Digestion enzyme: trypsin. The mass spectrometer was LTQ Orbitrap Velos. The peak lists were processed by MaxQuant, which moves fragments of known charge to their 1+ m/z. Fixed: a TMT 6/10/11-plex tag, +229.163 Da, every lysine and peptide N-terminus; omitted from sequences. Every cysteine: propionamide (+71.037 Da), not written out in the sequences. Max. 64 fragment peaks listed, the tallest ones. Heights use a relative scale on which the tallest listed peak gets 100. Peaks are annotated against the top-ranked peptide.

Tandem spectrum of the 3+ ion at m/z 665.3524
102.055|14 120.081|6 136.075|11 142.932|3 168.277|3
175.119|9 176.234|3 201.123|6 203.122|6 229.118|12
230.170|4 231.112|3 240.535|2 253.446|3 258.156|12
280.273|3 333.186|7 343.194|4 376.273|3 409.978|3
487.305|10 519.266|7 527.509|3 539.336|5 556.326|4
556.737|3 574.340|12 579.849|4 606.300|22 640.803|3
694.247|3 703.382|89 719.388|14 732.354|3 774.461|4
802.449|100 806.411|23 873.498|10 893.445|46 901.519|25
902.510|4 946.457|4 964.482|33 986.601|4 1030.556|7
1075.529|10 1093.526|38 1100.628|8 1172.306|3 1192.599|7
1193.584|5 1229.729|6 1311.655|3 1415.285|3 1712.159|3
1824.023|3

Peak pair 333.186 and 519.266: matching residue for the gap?
The gap is 186.080, which matches tryptophan (W), residue mass 186.079.

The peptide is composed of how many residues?
Number of residues: 17.

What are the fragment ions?
175.119 -> y1 +R, 333.186 -> y3 +GT, 519.266 -> y4 +W, 606.300 -> y5 +S, 719.388 -> y6 +L, 806.411 -> y7 +S, 893.445 -> y8 +S, 964.482 -> y9 +A, 1093.526 -> y10 +E, 1192.599 -> y11 +V, 487.305 -> b3 +SGL, 574.340 -> b4 +S, 703.382 -> b5 +E, 802.449 -> b6 +V, 901.519 -> b7 +V, 1030.556 -> b8 +E, 258.156 -> y2-H2O, 556.326 -> b4-H2O, 201.123 -> LS internal, 229.118 -> EV internal, 102.055 -> imm E, 230.170 -> cleaved tag

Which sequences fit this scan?
SGLSEVVEASSLSWGTR, probability 99%

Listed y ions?
y1, y3, y4, y5, y6, y7, y8, y9, y10 and y11.

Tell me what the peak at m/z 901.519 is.
What appears at m/z 901.519 is b7, namely the first 7 residues (SGLSEVV), charge 1+.

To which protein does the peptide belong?
Vesicle transport protein SFT2B (Sft2d2, Q8VD57), residues 17 to 33.

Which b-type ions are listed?
b3, b4, b5, b6, b7 and b8.